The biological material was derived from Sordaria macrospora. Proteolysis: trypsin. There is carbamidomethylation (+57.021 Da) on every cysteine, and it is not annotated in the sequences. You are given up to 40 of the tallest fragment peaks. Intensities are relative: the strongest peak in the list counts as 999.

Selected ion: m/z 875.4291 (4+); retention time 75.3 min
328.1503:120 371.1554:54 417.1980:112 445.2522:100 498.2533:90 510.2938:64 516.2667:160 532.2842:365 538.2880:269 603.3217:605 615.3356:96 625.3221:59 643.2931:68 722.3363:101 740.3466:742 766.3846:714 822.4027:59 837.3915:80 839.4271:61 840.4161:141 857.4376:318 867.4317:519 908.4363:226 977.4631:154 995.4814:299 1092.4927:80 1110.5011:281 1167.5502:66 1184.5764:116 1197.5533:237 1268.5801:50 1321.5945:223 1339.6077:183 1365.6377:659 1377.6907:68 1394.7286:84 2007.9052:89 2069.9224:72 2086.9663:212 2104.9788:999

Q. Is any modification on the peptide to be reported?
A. No, none to report.

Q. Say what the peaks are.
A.
328.15: internal PET
371.16: internal SDPA
417.20: b4
445.25: y4
498.25: y9++
516.27: b5
532.28: y5
538.29: internal PETPL
603.32: y6
615.34: b6
625.32: internal PPTLES
643.29: internal PTLESD
766.38: y7
839.43: b8-H2O
840.42: b8-NH3
857.44: b8
867.43: y8
1167.55: b11-NH3
1184.58: b11
1197.55: y11
1268.58: y12
1365.64: y13
1377.69: b13-NH3
1394.73: b13
2086.97: y20-H2O
2104.98: y20

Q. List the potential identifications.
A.
1) STLDVVNQPETPLPPTLESDPASDQTYASNVGR (very high)

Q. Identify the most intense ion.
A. m/z 2104.9788 is assigned as y20, that is, the last 20 residues (PPTLESDPASDQTYASNVGR), charge 1+.

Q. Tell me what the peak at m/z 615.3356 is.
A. m/z: 615.3356 | Ion: b6 | Description: the first 6 residues (STLDVV), charge 1+

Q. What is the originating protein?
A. Anthranilate synthase (SMACR_08688, A0A8S8ZG58), residues 210 to 242.